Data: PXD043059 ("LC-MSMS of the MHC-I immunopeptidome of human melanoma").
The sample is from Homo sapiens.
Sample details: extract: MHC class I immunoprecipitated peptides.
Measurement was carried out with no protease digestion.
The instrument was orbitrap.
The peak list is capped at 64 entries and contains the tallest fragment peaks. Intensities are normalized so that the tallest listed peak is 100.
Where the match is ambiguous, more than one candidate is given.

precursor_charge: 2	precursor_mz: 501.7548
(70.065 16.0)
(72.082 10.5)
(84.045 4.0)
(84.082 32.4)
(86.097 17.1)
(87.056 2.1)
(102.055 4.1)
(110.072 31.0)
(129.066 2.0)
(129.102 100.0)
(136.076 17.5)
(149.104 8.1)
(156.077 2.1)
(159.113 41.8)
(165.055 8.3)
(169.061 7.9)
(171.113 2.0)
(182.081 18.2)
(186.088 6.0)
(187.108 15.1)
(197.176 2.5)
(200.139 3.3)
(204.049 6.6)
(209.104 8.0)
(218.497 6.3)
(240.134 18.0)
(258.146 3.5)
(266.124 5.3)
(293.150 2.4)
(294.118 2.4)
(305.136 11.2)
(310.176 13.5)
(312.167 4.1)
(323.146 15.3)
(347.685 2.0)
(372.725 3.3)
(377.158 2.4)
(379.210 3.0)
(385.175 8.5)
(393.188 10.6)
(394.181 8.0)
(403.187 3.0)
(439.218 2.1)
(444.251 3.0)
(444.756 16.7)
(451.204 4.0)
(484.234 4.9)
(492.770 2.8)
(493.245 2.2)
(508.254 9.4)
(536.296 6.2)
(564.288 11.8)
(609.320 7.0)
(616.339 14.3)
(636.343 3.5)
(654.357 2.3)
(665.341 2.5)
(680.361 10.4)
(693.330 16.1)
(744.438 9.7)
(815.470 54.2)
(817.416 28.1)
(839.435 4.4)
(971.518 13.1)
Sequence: GQHAGLEKY
ID confidence: firm
Mods: none | Precursor mass error: +2.0 ppm | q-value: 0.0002 | Measured neutral mass: 1001.495 Da | Residues whose order the peaks leave open: G1-Q2
Matched peaks: y(1) = 182.081 | y(2) = 310.176 | y(3) = 439.218 | y(5) = 609.320 | y(6) = 680.361 | y(7) = 817.416 | b(2) = 186.088 | b(3) = 323.146 | b(4) = 394.181 | b(5) = 451.204 | b(6) = 564.288 | b(7) = 693.330 | y(2)-17 = 293.150 | b(2)-17 = 169.061 | b(3)-18 = 305.136 | b(4)-17 = 377.158 | a(6) = 536.296 | p-17^2+ = 493.245 | int. HAG = 266.124 | int. HAGL = 379.210 | E-18 immonium = 84.045 | K-17 immonium = 84.082 | L/I immonium = 86.097 | E immonium = 102.055 | H immonium = 110.072 | Y immonium = 136.076